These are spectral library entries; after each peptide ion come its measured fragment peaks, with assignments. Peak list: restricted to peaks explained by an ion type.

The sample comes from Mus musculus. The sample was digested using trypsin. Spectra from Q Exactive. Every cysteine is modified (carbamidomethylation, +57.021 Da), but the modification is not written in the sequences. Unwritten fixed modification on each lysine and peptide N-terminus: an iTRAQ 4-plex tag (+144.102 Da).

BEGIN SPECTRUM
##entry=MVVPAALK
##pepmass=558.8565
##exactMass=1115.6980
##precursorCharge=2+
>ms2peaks
{141.102, 2} internal-PA-CO
{145.108, 21} tag ion
{169.097, 5} internal-PA
{240.134, 17} internal-PAA
{248.155, 10} a1
{276.150, 37} b1
{291.215, 47} y1
{322.216, 2} y5(2+)
{339.202, 2} internal-VPAA
{347.223, 8} a2
{353.218, 4} internal-PAAL
{375.218, 53} b2
{404.299, 25} y2
{446.292, 10} a3
{474.287, 27} b3
{475.336, 22} y3
{546.374, 12} y4
{642.375, 2} b5
{643.426, 100} y5
{713.415, 2} b6
{742.495, 13} y6
{841.564, 6} y7
END SPECTRUM
Chance of being right: 0.99